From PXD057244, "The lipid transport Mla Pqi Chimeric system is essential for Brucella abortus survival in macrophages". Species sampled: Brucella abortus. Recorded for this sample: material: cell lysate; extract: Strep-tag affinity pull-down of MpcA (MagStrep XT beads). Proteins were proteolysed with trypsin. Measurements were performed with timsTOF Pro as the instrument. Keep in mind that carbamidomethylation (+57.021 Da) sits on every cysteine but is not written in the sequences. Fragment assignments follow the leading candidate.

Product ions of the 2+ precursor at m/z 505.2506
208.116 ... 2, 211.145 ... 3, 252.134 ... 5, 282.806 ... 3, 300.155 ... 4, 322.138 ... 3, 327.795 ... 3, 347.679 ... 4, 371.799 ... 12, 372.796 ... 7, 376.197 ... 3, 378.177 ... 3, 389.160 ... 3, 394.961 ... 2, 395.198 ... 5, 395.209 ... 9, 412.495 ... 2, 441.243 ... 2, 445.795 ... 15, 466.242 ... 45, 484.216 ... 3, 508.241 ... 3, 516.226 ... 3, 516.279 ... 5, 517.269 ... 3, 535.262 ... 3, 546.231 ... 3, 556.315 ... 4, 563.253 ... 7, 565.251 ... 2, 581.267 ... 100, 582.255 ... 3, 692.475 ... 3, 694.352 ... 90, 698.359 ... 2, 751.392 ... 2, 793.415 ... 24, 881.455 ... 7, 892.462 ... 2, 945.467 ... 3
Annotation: int(LDA) (300.155), y6^2 (347.679), y3-NH3 (378.177), y3 (395.209), y4 (466.242), y5-H2O (563.253), y5 (581.267), y6 (694.352), y7 (793.415)
Peptide: ESVLDAYGR - secure, 99%
Molecular formula: C43H68N12O16
Cleavages seen: 5 of 8
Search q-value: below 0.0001
Measured neutral mass: 1008.487 Da
Residues whose order the peaks leave open: E1-S2, Y7-R9